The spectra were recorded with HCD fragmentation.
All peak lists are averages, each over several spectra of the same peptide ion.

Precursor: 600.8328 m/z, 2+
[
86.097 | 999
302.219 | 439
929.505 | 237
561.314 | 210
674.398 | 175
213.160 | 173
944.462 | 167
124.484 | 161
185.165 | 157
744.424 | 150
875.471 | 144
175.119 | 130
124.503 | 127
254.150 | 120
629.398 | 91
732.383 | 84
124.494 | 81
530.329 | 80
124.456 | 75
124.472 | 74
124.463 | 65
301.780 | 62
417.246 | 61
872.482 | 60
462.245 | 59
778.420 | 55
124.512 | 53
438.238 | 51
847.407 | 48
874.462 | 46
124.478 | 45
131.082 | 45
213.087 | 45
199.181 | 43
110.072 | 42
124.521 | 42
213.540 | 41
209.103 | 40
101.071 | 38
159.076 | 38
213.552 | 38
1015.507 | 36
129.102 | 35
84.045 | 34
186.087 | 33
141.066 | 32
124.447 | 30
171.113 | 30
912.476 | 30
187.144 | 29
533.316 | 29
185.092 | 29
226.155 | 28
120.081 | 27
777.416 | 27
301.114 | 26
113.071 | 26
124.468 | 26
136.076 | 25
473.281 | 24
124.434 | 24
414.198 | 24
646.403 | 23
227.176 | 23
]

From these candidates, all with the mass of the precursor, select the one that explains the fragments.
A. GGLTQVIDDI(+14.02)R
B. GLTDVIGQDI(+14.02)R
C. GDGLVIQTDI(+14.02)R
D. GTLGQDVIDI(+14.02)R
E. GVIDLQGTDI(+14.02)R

D = GTLGQDVIDI(+14.02)R. b and y ions with a match: 5 for A, 5 for B, 3 for C, 9 for D and 3 for E.

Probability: 99%
Peaks accounted for:
- 84.045: immonium Q-NH3
- 86.097: immonium L/I
- 101.071: immonium Q
- 131.082: a2
- 141.066: b2-H2O
- 159.076: b2
- 171.113: internal LG
- 175.119: y1
- 185.165: internal VI-CO
- 186.087: internal GQ
- 213.160: internal VI
- 254.150: b3-H2O
- 301.114: internal GQD
- 302.219: y2
- 414.198: internal LGQD
- 417.246: y3
- 530.329: y4
- 629.398: y5
- 744.424: y6
- 872.482: y7
- 912.476: y8-NH3
- 929.505: y8